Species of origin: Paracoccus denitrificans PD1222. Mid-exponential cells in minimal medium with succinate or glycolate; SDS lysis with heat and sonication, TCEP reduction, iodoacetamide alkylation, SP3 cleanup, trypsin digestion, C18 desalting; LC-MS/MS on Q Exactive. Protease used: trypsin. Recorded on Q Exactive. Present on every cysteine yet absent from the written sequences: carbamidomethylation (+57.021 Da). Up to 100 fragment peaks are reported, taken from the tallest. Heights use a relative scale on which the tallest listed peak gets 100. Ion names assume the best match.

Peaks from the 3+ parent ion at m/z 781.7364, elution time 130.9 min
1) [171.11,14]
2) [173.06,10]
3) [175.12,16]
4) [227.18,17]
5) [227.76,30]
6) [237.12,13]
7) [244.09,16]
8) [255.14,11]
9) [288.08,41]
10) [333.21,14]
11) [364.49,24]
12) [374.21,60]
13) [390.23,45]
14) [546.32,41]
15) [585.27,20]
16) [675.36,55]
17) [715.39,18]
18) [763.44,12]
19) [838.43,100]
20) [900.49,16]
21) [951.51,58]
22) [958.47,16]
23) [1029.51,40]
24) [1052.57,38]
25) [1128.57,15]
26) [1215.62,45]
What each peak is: 333.21 = y3+, 390.23 = y4+, 546.32 = y6+, 675.36 = y7+, 838.43 = y8+, 951.51 = y9+, 1052.57 = y10+, 1215.62 = y11+, 227.18 = b2+, 374.21 = b3+, 715.39 = b6+, 958.47 = b8+, 1029.51 = b9+, 1128.57 = b10+, 171.11 = internal-AV, 244.09 = internal-NE, 585.27 = internal-PMINE
Best match: ILM(+15.99)PMINEAVYTLYEGVGSVK
Conf.: 95%
Calculated monoisotopic mass: 2342.1902 Da
Mass error: -1.2 ppm
Share of listed intensity explained: 78%
Backbone bonds with an ion: 13 of 20
Protein match: 3-hydroxyacyl-CoA dehydrogenase (Pden_2552, A1B545)
Location: 192-212
Precursor neutral mass: 2342.187 Da